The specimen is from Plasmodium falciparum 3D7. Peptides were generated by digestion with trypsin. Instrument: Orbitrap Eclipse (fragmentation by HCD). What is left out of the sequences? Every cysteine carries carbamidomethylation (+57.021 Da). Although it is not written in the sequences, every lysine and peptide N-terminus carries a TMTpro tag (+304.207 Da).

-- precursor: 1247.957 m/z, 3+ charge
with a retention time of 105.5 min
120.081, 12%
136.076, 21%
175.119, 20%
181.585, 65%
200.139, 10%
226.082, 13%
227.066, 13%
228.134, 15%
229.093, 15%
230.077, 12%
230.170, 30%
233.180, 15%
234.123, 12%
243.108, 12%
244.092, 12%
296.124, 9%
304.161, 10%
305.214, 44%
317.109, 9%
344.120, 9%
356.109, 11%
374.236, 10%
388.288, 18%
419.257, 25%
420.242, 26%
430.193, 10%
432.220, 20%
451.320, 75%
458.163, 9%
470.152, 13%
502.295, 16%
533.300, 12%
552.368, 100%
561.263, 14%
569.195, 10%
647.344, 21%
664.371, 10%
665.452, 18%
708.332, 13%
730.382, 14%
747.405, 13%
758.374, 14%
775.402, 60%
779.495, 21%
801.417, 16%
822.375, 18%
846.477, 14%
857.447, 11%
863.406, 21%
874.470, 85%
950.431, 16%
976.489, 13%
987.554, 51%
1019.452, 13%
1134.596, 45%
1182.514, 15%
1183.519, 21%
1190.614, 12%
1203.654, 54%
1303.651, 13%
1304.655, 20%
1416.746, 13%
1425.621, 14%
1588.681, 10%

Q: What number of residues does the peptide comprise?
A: Number of residues: 27.

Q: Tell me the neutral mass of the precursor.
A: From (m/z − 1.00728) × 3 we get 3740.849 Da.

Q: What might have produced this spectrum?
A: NNNQVISDNIQNDNNIINVPS[+79.9663]EENITK
Estimated confidence: near certain

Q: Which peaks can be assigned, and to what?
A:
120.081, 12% ?
136.076, 21% ?
175.119, 20% ?
181.585, 65% ?
200.139, 10% internal QV-CO
226.082, 13% internal EN-H2O
227.066, 13% ?
228.134, 15% internal QV
229.093, 15% internal NN
230.077, 12% internal DN
230.170, 30% ?
233.180, 15% ?
234.123, 12% ?
243.108, 12% internal NQ
244.092, 12% internal EN
296.124, 9% ?
304.161, 10% ?
305.214, 44% tag ion
317.109, 9% internal SDN
344.120, 9% internal NDN
356.109, 11% ?
374.236, 10% ?
388.288, 18% ?
419.257, 25% b1
420.242, 26% ?
430.193, 10% internal ISDN
432.220, 20% ?
451.320, 75% y1
458.163, 9% internal NDNN
470.152, 13% ?
502.295, 16% ?
533.300, 12% b2
552.368, 100% y2
561.263, 14% ?
569.195, 10% ?
647.344, 21% b3
664.371, 10% ?
665.452, 18% y3
708.332, 13% ?
730.382, 14% ?
747.405, 13% a4
758.374, 14% b4-NH3
775.402, 60% b4
779.495, 21% y4
801.417, 16% ?
822.375, 18% ?
846.477, 14% a5
857.447, 11% b5-NH3
863.406, 21% ?
874.470, 85% b5
950.431, 16% ?
976.489, 13% y14-NH3^2
987.554, 51% b6
1019.452, 13% ?
1134.596, 45% ?
1182.514, 15% ?
1183.519, 21% ?
1190.614, 12% ?
1203.654, 54% y8-H3PO4
1303.651, 13% b9
1304.655, 20% b9+i
1416.746, 13% b10
1425.621, 14% ?
1588.681, 10% ?

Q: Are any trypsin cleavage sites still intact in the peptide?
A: No missed cleavages.

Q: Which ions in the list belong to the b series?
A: b1, b2, b3, b4, b5, b6, b9 and b10.